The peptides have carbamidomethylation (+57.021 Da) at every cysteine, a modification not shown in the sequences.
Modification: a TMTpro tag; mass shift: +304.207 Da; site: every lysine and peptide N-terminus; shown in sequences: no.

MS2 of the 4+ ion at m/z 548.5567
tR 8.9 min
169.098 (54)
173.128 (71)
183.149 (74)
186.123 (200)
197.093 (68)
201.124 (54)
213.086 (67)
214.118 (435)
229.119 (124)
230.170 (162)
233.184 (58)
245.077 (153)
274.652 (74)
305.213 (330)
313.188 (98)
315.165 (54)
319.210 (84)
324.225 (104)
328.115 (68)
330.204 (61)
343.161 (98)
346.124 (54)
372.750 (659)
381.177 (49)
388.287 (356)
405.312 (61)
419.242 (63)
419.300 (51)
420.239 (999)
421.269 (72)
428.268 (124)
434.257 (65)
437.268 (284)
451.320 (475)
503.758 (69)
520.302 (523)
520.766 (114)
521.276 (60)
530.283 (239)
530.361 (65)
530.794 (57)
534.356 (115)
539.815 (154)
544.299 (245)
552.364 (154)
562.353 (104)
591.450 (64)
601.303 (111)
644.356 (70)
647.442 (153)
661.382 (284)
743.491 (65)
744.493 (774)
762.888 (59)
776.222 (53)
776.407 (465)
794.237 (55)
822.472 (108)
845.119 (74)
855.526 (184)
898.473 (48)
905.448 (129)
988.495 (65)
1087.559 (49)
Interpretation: DQLDETVNVEPLT(-h2o)K
Probability correct: 0.65
Explained peaks:
  451.32 y1
  534.36 y2
  647.44 y3
  324.23 y3^2
  744.49 y4
  372.75 y4^2
  437.27 y5^2
  822.47 y12^2
  420.24 b1
  661.38 b3
  776.41 b4
  905.45 b5
  855.53 y5-H2O
  428.27 y5-H2O^2
  530.28 b2-H2O
  644.36 b3-NH3
  988.50 b6-H2O
  1087.56 b7-H2O
  520.30 a2
  544.30 precursor-NH3^4
  173.13 TV-CO internal
  186.12 VN-CO internal
  201.12 TV internal
  214.12 VN internal
  229.12 LD internal
  245.08 DE internal
  313.19 VNV internal
  315.17 TVN internal
  328.12 DET-H2O internal
  343.16 NVE internal
  346.12 DET internal
  305.21 whole tag

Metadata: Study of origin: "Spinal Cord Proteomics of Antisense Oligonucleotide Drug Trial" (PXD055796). The sample was taken from Homo sapiens. Experimental condition: run type: fraction series; material: spinal cord tissue; extract: high-pH reversed-phase peptide fraction; fraction: 55. Protease for the digest: trypsin. For these measurements the instrument was Orbitrap Astral and fragmentation was done by HCD.